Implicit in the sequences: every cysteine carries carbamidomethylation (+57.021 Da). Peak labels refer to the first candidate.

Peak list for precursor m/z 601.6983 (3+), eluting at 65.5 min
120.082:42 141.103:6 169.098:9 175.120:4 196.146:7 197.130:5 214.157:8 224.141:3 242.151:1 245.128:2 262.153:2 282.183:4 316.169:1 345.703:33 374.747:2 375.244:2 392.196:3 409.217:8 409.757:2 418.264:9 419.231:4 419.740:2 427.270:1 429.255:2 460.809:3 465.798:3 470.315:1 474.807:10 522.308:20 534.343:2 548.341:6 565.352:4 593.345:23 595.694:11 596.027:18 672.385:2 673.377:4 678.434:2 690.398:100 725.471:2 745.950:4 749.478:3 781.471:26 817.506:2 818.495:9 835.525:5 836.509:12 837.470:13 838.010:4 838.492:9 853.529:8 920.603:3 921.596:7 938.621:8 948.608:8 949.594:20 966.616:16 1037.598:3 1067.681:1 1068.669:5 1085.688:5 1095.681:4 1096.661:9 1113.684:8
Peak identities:
175.120: y(1)
262.153: y(2)
522.308: y(4)
593.345: y(5)
690.398: y(6)
345.703: y(6)++
837.470: y(7)
745.950: y(13)++
781.471: y(14)++
838.010: y(15)++
242.151: b(2)
853.529: b(8)
427.270: b(8)++
966.616: b(9)
1113.684: b(10)
245.128: y(2)-NH3
392.196: y(3)-NH3
672.385: y(6)-H2O
673.377: y(6)-NH3
224.141: b(2)-H2O
565.352: b(5)-NH3
678.434: b(6)-NH3
749.478: b(7)-NH3
374.747: b(7)-H2O++
375.244: b(7)-NH3++
835.525: b(8)-H2O
836.509: b(8)-NH3
418.264: b(8)-H2O++
948.608: b(9)-H2O
949.594: b(9)-NH3
474.807: b(9)-H2O++
1095.681: b(10)-H2O
1096.661: b(10)-NH3
548.341: b(10)-H2O++
214.157: a(2)
938.621: a(9)
1085.688: a(10)
595.694: precursor-H2O+++
596.027: precursor-NH3+++
141.103: internal PA-CO
169.098: internal PA
282.183: internal PAL
316.169: internal FPA
419.231: internal ASLF
429.255: internal LFPA
120.082: imm F
Ranked matches: {"QLALRLASLFPALFSR": "99%"}
Mods: none | Elemental formula: C85H139N23O20 | Calculated mass: 1802.0567 Da | Precursor error: +9.1 ppm | Backbone bonds with an ion: 10 of 15 | Species: Homo sapiens | Residues whose order the peaks leave open: L4-S8, L13-F14

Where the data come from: The sample was prepared from Homo sapiens. Protease for the digest: trypsin. Ion dissociation was performed by HCD.